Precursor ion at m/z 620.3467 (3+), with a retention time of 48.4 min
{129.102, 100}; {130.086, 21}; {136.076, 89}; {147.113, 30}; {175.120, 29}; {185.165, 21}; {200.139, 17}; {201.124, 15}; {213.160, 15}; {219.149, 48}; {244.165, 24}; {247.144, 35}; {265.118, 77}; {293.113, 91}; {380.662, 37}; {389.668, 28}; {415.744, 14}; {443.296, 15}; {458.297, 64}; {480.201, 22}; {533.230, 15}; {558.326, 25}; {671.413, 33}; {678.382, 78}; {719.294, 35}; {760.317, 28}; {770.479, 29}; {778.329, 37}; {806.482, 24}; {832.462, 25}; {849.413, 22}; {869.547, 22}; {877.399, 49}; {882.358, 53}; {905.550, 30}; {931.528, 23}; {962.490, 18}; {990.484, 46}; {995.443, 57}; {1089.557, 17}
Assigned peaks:
ion	m/z
y1	147.113
y2	244.165
y4	443.296
y5	558.326
y6	671.413
y7	770.479
y8	869.547
b3	480.201
b6	778.329
b6++	389.668
b7	877.399
b8	990.484
b9	1089.557
y1-H2O	129.102
y1-NH3	130.086
b6-H2O	760.317
b6-H2O++	380.662
a8	962.490
Y immonium	136.076
Hits: {"RYC[+57.0215]PNSVLVVIDAKPK": "very high, 99%"}
Chemical formula: C83H139N23O23S
Monoisotopic mass: 1858.0135 Da
Share of listed intensity explained: 46%
Cleavages seen: 10 of 15
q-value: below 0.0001
Taxon: Dreissena polymorpha
Precursor neutral mass: 1858.018 Da

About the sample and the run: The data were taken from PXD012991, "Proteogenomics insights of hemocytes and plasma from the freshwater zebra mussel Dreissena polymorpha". The sample was obtained from Dreissena polymorpha. Enzyme: trypsin. Source instrument: Q Exactive.